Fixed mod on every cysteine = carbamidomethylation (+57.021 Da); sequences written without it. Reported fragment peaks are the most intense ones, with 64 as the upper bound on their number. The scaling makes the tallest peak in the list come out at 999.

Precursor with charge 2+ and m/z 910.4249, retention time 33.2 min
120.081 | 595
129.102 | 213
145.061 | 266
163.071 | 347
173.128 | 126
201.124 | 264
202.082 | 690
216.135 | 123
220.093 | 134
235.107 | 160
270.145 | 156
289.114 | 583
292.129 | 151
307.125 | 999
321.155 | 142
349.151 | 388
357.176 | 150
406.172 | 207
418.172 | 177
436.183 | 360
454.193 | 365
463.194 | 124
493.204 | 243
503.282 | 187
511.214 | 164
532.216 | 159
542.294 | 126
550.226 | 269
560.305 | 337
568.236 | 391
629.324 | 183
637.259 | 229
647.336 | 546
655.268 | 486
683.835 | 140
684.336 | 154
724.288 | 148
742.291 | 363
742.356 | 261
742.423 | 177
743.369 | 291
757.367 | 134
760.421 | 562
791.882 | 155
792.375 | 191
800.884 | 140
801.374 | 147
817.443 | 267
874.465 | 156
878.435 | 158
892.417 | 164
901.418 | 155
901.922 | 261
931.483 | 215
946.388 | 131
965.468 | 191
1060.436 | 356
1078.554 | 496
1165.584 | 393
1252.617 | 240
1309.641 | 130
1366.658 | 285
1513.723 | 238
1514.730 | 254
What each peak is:
120.08	F immonium
145.06	y2-H2O+
163.07	y2+
173.13	a2+
201.12	b2+
202.08	y3-H2O+
216.14	internal-SK
220.09	y3+
235.11	internal-FS
270.15	b3-H2O+
289.11	y4-H2O+
292.13	internal-GFS
307.13	y4+
349.15	internal-GGFS
357.18	b4-H2O+
436.18	y5-H2O+
454.19	y5+
493.20	y6-H2O+
503.28	b5+
511.21	y6+
542.29	b6-H2O+
550.23	y7-H2O+
560.31	b6+
568.24	y7+
629.32	b7-H2O+
637.26	y8-H2O+
647.34	b7+
655.27	y8+
683.84	b16++
684.34	b16++ M+1
724.29	y9-H2O+
757.37	b17++
760.42	b8+
791.88	b18-H2O++
792.38	b18-NH3++
800.88	b18++
817.44	b9+
874.47	b10+
901.42	p-H2O++
901.92	p-H2O++ M+1
931.48	b11+
946.39	y11+
1060.44	y13+
1078.55	b12+
1165.58	b13+
1252.62	b14+
1309.64	b15+
1366.66	b16+
1513.72	b17+
1514.73	b17+ M+1
Potential peptides: {"ISSSKGSLGGGFSSGGFSGGS": "near certain"}
Elemental formula: C76H118N22O30 | Bond coverage: 16 of 20 | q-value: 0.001 | From protein: Keratin, type I cytoskeletal 10 (KRT10, P13645) | Protein positions: 36-56 | Taxon: Homo sapiens | Specificity: one end was not made by the enzyme | Residues whose order the peaks leave open: I1-S2, S3-K5, G20-S21

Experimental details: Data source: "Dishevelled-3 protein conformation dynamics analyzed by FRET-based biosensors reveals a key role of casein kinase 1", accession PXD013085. The sample originates from Homo sapiens. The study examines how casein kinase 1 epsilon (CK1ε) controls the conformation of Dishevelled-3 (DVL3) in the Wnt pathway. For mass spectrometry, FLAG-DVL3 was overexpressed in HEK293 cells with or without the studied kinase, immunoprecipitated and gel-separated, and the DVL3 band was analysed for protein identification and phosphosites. Digestion was done with trypsin. Fragmentation technique: HCD.